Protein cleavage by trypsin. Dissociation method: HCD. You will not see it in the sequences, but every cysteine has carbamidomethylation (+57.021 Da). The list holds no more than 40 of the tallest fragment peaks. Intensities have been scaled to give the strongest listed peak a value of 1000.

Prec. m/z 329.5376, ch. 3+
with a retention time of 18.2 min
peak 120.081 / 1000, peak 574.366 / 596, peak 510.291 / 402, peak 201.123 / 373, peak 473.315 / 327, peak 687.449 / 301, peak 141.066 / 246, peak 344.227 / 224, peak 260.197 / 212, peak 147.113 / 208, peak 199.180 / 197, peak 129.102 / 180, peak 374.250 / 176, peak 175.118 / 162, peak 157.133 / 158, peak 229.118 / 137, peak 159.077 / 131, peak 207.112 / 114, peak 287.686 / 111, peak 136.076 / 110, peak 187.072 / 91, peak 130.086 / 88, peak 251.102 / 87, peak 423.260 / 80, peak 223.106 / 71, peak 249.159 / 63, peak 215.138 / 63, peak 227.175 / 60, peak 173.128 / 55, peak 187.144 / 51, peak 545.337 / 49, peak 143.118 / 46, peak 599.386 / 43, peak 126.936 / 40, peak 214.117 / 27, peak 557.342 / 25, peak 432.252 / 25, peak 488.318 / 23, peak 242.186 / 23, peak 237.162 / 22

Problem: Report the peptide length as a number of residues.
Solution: Residue count: 9.

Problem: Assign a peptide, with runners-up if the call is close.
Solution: ADILTVAKR - very high, 99%

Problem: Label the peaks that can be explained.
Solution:
| m/z | ion |
|---|---|
| 175.118 | y1 |
| 374.250 | y3 |
| 473.315 | y4 |
| 237.162 | y4++ |
| 574.366 | y5 |
| 287.686 | y5++ |
| 687.449 | y6 |
| 344.227 | y6++ |
| 187.072 | b2 |
| 557.342 | y5-NH3 |
| 159.077 | a2 |

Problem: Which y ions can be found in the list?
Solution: y1, y3, y4, y5 and y6.

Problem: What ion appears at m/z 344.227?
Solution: The peak at m/z 344.227 belongs to y6++, i.e. the last 6 residues (LTVAKR), charge 2+.

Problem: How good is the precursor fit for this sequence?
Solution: With a calculated m/z of 329.5380, the error comes to -1.1 ppm.